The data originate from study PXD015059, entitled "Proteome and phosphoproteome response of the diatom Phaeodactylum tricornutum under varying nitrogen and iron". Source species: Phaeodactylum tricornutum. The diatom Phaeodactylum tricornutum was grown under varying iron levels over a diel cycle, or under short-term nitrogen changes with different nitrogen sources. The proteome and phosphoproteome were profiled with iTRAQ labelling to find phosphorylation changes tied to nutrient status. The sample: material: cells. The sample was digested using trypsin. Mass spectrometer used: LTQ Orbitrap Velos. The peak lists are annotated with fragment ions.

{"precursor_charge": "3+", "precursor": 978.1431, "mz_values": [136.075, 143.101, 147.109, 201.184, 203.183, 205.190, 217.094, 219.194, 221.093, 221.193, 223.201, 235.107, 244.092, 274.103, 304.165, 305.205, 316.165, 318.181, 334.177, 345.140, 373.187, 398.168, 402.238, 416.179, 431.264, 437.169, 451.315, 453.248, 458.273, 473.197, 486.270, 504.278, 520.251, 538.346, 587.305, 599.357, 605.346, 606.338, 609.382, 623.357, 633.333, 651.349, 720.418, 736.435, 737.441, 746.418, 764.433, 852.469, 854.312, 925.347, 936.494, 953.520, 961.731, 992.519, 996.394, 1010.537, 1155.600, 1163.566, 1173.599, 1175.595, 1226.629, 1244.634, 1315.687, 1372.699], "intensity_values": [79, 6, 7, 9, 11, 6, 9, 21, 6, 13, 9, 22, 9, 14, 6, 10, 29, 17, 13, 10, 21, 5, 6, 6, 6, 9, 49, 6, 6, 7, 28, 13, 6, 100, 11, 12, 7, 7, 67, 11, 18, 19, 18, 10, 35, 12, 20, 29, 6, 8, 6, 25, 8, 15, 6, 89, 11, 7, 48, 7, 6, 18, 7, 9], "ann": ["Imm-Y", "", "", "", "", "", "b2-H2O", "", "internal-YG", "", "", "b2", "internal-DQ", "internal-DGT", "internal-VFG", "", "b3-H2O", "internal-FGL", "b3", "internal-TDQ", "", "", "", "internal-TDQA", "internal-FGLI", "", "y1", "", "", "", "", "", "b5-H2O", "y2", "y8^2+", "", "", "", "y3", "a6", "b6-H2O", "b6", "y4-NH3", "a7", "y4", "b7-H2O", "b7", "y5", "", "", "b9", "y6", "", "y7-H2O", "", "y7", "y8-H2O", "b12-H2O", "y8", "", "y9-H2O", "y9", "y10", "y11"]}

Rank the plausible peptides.
FSVFGLIGDGTSYSEGAAYGTDQASK(itraq8) (99%)

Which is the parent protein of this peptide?
Uncharacterized protein (PTTT1_LOCUS10776, A0A8J9S4S7), residues 34 to 59.